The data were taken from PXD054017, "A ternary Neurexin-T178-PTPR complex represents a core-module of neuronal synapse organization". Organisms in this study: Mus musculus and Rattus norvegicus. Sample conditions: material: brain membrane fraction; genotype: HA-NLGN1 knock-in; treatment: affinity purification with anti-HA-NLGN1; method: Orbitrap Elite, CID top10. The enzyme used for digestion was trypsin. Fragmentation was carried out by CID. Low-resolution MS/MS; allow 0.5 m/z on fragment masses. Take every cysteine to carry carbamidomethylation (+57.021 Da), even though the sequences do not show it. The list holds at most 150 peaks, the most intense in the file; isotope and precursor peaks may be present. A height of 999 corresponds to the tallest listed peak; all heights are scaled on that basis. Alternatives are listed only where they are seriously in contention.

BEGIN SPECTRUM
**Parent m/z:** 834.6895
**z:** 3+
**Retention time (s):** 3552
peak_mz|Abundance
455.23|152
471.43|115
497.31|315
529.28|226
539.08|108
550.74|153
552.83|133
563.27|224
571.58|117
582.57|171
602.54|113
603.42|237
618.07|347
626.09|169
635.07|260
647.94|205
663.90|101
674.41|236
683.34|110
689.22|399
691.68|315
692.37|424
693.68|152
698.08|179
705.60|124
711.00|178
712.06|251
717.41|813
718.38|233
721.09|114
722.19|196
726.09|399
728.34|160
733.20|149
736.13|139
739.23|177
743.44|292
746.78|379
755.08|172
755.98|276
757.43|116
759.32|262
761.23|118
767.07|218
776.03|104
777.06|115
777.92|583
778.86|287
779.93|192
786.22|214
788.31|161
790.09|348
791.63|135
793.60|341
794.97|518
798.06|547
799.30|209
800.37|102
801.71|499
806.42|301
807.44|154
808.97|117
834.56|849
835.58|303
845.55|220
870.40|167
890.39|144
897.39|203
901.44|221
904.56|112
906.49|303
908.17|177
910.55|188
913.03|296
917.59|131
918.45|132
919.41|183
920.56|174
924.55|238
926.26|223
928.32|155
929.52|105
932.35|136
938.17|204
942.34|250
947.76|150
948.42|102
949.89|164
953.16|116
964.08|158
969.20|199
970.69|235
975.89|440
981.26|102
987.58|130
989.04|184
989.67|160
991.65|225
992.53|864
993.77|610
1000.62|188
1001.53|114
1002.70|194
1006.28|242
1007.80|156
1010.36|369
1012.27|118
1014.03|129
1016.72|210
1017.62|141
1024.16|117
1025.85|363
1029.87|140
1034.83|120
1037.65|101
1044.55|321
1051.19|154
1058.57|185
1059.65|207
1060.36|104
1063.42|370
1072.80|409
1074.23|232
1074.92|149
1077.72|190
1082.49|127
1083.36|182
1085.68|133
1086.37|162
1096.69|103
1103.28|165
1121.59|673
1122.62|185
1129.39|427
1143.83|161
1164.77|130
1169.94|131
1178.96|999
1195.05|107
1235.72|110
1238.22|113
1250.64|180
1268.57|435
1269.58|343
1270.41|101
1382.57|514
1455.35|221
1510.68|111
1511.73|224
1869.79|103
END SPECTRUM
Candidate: GGGEDFEDTCGE[Methyl]LEFQNDEIVK (leaning, 80%) or other (doubtful, 20%)
Neutral mass: 2501.047 Da
Identified fragments:
563.27: b_6 or b_11^2
603.42: y_5
618.07: y_10^2
689.22: y_11^2
691.68: b_13^2
692.37: b_7
717.41: y_6
718.38: y_6 isotope
746.78: b_14-H2O^2
755.98: b_14^2
798.06: y_13^2
845.55: y_7
890.39: b_9-H2O
970.69: y_16^2
992.53: y_8
1063.42: b_19-H2O^2
1072.80: b_19^2
1121.59: y_9
1122.62: y_9 isotope
1129.39: b_20^2
1178.96: b_21^2
1268.57: b_12
1269.58: b_12 isotope
1510.68: b_14